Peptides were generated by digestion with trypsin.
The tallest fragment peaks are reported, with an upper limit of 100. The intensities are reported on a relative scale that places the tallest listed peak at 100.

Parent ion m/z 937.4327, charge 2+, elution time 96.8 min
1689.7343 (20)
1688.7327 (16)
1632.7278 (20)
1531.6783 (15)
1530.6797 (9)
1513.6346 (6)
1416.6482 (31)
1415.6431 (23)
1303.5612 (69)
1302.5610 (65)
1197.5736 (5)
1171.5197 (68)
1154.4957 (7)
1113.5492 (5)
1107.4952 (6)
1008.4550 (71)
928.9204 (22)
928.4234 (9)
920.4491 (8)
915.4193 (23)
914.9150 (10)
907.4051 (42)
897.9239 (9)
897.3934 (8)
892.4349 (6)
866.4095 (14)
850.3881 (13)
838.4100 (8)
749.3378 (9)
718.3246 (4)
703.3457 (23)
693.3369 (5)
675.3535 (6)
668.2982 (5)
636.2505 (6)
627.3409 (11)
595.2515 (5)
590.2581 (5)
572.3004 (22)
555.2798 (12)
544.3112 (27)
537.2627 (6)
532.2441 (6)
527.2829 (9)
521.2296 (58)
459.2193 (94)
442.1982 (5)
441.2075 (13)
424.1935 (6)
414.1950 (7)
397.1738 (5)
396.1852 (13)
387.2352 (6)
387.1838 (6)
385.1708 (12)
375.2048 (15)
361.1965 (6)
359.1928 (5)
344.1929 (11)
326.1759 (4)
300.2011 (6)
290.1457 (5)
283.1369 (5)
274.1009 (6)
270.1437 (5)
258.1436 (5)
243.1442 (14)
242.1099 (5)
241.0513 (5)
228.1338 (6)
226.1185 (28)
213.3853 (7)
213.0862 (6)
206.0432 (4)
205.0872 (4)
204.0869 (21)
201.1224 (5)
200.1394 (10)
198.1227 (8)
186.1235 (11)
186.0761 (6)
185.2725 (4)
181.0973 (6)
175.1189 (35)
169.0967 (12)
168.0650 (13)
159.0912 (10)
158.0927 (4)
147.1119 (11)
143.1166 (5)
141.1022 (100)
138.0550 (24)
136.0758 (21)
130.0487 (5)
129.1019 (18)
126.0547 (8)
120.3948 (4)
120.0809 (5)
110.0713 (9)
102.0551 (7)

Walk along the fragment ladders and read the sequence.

The neutral mass calculated from the precursor m/z 937.4327 and charge 2+ is 1872.851 Da.

y ladder as read from the C-terminus, with water plus a proton (19.018) as the base:
y1 175.1189: +156.1011 = R
y2 361.1965: +186.0776 = W
y3 521.2296: +160.0331 = C(+57.02)
y4 636.2505: +115.0209 = D
y5 749.3378: +113.0873 = L/I
y6 850.3881: +101.0503 = T
y7 907.4051: +57.0170 = G
y8 1008.4550: +101.0499 = T
y9 1171.5197: +163.0647 = Y
y10 1302.5610: +131.0413 = M
y11 1415.6431: +113.0821 = L/I
y12 1530.6797: +115.0366 = D
y14 1688.7327: +158.0530 = maybe A + S, or G + T; order not shown
From the last y ion to the whole peptide (MH+): 185.13 = K with the terminal +57.02

b ladder as read from the N-terminus, with a proton (1.007) as the base:
b1 186.1235: +185.1162 = K with the terminal +57.02
b2 243.1442: +57.0207 = G
b3 344.1929: +101.0487 = T
b4 459.2193: +115.0264 = D
b5 572.3004: +113.0811 = L/I
b6 703.3457: +131.0453 = M
b7 866.4095: +163.0638 = Y

The match is (cam)-KGTDIMYTGTLDC(cam)WR (calculated mass 1872.850 Da). Note that the steps do not separate L from I.

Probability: 0.85
Fragment ions:
mz,ion
136.0758,imm(Y)
158.0927,y1-NH3
159.0912,imm(W)
175.1189,y1
186.1235,b1
226.1185,b2-NH3
243.1442,b2
274.1009,internal-GTD
344.1929,b3
361.1965,y2
387.1838,internal-GTDI
441.2075,b4-H2O
442.1982,b4-NH3
459.2193,b4
521.2296,y3
544.3112,a5
555.2798,b5-NH3
572.3004,b5
636.2505,y4
675.3535,a6
703.3457,b6
749.3378,y5
838.4100,a7
850.3881,y6
866.4095,b7
907.4051,y7
928.4234,precursor-H2O(2+)
928.9204,precursor-NH3(2+)
1008.4550,y8
1154.4957,y9-NH3
1171.5197,y9
1302.5610,y10
1303.5612,y10 isotope
1415.6431,y11
1416.6482,y11 isotope
1513.6346,y12-NH3
1530.6797,y12
1531.6783,y12 isotope
1688.7327,y14
1689.7343,y14 isotope